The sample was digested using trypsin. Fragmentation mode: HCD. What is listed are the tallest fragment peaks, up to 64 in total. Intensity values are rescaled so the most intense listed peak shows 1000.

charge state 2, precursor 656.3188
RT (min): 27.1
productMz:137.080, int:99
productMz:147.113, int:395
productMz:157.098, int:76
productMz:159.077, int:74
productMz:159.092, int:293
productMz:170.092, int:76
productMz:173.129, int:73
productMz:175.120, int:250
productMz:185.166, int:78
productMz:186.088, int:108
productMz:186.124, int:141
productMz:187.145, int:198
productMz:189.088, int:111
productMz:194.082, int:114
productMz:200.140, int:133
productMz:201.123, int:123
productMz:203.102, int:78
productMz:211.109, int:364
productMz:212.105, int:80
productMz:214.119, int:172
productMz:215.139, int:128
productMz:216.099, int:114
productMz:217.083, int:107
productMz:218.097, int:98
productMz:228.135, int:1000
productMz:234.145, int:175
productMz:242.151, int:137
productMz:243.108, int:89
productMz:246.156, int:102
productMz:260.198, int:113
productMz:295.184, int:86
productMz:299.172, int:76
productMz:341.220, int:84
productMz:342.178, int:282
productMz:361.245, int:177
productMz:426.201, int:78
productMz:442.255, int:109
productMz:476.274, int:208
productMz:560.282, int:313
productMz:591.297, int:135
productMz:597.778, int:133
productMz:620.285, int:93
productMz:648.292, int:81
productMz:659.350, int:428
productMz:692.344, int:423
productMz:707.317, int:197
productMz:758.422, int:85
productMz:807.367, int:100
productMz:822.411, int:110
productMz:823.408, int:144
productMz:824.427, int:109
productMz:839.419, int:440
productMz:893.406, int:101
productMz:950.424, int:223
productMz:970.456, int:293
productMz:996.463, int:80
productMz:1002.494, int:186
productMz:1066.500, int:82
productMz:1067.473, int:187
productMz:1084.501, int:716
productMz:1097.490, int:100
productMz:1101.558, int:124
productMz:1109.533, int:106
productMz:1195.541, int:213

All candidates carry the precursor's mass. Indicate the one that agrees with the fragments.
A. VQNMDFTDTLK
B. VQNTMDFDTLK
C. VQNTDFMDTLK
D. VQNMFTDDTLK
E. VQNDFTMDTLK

Candidate D. Compare the matched b and y ions: 9 for A, 8 for B, 8 for C, 12 for D and 8 for E.

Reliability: 99%
Peak assignments: {"b2": 228.135, "y9": 1084.501, "y7": 839.419, "y6": 692.344, "y1": 147.113, "b2-NH3": 211.109, "y8": 970.456, "b3": 342.178, "y10-NH3": 1195.541, "y4": 476.274, "int. TL-CO": 187.145, "y9-NH3": 1067.473, "y3": 361.245, "y5": 591.297, "y10-H2O^2+": 597.778, "a2": 200.140, "int. TL": 215.139, "y2": 260.198, "int. TD-CO": 189.088, "int. TD": 217.083, "b5": 620.285, "int. QN": 243.108, "y9-H2O": 1066.500}